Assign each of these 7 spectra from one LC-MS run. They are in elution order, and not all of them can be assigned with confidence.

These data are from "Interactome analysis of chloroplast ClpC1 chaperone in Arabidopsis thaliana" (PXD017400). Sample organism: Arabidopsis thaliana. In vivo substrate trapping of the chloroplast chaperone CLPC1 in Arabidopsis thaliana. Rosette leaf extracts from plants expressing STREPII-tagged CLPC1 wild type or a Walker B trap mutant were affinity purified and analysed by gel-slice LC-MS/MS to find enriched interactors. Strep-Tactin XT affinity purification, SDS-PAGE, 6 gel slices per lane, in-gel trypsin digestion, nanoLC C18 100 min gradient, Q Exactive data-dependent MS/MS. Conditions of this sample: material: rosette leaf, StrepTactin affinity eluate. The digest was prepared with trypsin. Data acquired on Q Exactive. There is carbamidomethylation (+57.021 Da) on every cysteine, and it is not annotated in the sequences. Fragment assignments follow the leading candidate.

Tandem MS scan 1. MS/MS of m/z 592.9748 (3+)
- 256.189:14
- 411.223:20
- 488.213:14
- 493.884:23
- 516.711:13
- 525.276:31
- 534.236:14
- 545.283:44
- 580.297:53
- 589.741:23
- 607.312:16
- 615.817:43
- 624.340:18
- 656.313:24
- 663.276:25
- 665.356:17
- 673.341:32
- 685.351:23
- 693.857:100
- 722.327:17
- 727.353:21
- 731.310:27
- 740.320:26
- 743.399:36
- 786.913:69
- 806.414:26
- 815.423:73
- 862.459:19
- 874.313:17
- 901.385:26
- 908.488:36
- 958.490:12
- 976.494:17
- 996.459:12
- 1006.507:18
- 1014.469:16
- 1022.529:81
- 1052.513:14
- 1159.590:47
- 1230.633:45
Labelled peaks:
mz,ion
411.223,y3
525.276,y4
580.297,y10^2
607.312,y5-NH3
615.817,y11^2
624.340,y5
665.356,y12^2
685.351,y13-NH3^2
693.857,y13^2
743.399,y14^2
786.913,y15^2
806.414,y16-H2O^2
815.423,y16^2
908.488,y8
1022.529,y9
1159.590,y10
1230.633,y11
What it could be:
#1 FGSVGVAHNGNLVNYTK (very strong)
Share of listed intensity explained: 61%
Cleavages seen: 12 of 16

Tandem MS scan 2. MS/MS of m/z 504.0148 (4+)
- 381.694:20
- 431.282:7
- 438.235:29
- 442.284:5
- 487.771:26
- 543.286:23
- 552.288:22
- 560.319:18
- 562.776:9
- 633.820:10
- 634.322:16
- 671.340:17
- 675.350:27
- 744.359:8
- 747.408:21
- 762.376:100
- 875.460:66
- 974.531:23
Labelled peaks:
mz,ion
381.694,y6^2
438.235,y7^2
487.771,y8^2
543.286,y4-NH3
552.288,y9^2
560.319,y4
633.820,y10^2
634.322,y10^2+i
675.350,y5
744.359,y6-H2O
747.408,b7
762.376,y6
875.460,y7
974.531,y8
What it could be:
#1 FKEISAAYEVLSDEQKR (strong)
Share of listed intensity explained: 92%
Cleavages seen: 7 of 16

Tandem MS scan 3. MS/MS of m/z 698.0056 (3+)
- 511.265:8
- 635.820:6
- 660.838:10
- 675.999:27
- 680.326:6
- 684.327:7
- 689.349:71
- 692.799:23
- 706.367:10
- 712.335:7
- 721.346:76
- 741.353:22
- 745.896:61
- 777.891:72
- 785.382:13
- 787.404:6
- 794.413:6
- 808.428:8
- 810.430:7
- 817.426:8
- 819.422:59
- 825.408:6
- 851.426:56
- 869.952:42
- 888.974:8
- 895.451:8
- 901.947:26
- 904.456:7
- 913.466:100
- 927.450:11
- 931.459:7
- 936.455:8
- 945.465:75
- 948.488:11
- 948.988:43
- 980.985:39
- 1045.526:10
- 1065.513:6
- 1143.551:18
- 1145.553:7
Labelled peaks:
mz,ion
635.820,y10^2
684.327,y11-NH3^2
689.349,y12-CH4SO^2
721.346,y12^2
745.896,y13-CH4SO^2
777.891,y13^2
819.422,y14-CH4SO^2
851.426,y14^2
869.952,y15-CH4SO^2
901.947,y15^2
913.466,y16-CH4SO^2
936.455,y16-H2O^2
945.465,y16^2
948.988,y17-CH4SO^2
980.985,y17^2
1065.513,y8-NH3
What it could be:
#1 MASTFIGNSTSIQEM[Oxidation]FRR (strong)
Share of listed intensity explained: 75%
Cleavages seen: 7 of 17

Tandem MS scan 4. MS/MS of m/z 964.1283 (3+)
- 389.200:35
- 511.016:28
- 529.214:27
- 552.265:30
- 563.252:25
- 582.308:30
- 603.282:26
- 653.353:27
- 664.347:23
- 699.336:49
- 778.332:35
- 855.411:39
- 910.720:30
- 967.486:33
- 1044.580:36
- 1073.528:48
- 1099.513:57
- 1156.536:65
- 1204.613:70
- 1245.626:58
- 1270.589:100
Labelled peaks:
mz,ion
552.265,y4
563.252,b5
699.336,y5
855.411,y7
1099.513,y9
1156.536,y10
1270.589,y11
What it could be:
#1 TFNEALDTTQTVIWNGPM[Oxidation]GVFEFEK (strong)
Share of listed intensity explained: 42%
Cleavages seen: 7 of 24

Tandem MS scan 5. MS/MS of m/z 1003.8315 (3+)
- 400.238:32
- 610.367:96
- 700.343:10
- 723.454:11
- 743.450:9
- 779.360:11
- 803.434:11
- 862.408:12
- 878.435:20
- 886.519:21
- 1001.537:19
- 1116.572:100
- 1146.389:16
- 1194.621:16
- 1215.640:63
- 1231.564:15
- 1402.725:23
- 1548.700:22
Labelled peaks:
mz,ion
610.367,y5
700.343,b6
723.454,y6
862.408,b14^2
886.519,y7
1001.537,y8
1116.572,y9
1215.640,y10
What it could be:
#1 GDNKWVDKIYELM[Oxidation]DAVDDYIPIPQR (strong)
Share of listed intensity explained: 66%
Cleavages seen: 8 of 24

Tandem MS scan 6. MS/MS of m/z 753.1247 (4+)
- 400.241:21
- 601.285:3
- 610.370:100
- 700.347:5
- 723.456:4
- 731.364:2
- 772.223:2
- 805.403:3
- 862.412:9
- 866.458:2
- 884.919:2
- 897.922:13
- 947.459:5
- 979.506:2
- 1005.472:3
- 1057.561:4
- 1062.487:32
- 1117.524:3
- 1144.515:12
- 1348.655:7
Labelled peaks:
mz,ion
610.370,y5
700.347,b6
723.456,y6
731.364,b12^2
862.412,b14^2
897.922,b15^2
947.459,b16^2
1062.487,b18^2
1348.655,b11
What it could be:
#1 GDNKWVDKIYELM[Oxidation]DAVDDYIPIPQR (strong)
Share of listed intensity explained: 75%
Cleavages seen: 9 of 24

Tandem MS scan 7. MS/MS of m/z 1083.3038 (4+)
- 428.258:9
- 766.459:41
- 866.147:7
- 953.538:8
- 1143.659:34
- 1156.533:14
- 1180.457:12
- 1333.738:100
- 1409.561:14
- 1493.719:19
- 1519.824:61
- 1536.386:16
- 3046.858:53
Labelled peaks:
mz,ion
428.258,y4
766.459,y7
1143.659,y20^2
1333.738,y12
1519.824,y13
What it could be:
#1 LFIQTM[Oxidation]DPADEDKFDFDPLDVTKIWPEDILPLQPVGR (weak)